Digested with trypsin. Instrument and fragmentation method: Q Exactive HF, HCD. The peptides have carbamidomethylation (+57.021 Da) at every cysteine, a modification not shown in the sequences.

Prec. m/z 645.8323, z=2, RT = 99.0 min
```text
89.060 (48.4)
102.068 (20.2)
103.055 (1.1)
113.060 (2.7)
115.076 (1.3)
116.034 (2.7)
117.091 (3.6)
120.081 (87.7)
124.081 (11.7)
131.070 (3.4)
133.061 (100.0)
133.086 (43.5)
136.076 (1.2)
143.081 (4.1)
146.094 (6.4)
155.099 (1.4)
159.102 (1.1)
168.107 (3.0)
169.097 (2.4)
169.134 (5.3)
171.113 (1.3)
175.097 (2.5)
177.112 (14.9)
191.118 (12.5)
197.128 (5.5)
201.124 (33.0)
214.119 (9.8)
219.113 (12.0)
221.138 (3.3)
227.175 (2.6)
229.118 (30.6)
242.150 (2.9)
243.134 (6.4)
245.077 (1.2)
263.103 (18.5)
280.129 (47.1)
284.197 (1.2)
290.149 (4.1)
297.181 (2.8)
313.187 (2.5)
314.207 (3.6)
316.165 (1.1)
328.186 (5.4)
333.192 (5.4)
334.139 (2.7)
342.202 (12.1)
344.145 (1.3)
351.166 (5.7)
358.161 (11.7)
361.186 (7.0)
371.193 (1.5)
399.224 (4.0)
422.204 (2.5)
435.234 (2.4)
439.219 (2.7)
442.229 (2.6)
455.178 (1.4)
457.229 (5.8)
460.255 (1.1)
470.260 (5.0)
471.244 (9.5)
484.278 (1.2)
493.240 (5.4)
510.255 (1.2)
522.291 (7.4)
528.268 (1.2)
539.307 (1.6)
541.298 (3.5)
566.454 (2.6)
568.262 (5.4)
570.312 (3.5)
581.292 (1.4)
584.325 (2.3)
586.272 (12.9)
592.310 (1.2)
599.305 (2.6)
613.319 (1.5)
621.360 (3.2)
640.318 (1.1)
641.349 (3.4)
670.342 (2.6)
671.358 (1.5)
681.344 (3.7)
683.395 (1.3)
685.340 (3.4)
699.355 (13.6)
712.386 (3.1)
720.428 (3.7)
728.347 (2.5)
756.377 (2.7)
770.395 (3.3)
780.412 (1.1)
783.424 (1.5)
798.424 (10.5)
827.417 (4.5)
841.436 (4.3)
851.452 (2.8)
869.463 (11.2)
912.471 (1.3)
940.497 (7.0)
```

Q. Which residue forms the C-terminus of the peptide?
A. N, asparagine.

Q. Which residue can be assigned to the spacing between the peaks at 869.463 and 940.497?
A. The peaks are 71.034 apart, matching alanine (A) with residue mass 71.037.

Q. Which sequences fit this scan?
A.
- DLLEDLVAAAFN, almost certain

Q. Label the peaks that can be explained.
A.
- 116.034: y1-17
- 120.081: immonium F
- 133.061: y1
- 143.081: internal-AA
- 171.113: internal-VA
- 191.118: internal-AF-28
- 201.124: a2
- 214.119: internal-AAA
- 219.113: internal-AF
- 227.175: internal-LL
- 229.118: b2
- 242.150: internal-VAA
- 243.134: internal-LE
- 245.077: internal-ED
- 263.103: y2-17
- 280.129: y2
- 284.197: internal-LVA
- 290.149: internal-AAF
- 313.187: internal-VAAA
- 314.207: a3
- 328.186: internal-DLV
- 334.139: y3-17
- 342.202: b3
- 351.166: y3
- 358.161: internal-LED
- 361.186: internal-AAAF
- 399.224: internal-DLVA
- 422.204: y4
- 457.229: internal-EDLV
- 471.244: b4
- 493.240: y5
- 568.262: b5-18
- 586.272: b5
- 592.310: y6
- 671.358: a6
- 681.344: b6-18
- 699.355: b6
- 780.412: b7-18
- 798.424: b7
- 851.452: b8-18
- 869.463: b8
- 940.497: b9

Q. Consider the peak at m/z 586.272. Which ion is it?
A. The ion observed at m/z 586.272 is b5. It represents the first 5 residues (DLLED), charge 1+.

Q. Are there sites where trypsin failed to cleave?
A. There are none.

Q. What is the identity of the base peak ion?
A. That peak, m/z 133.061, is y1: the last residue (N), charge 1+.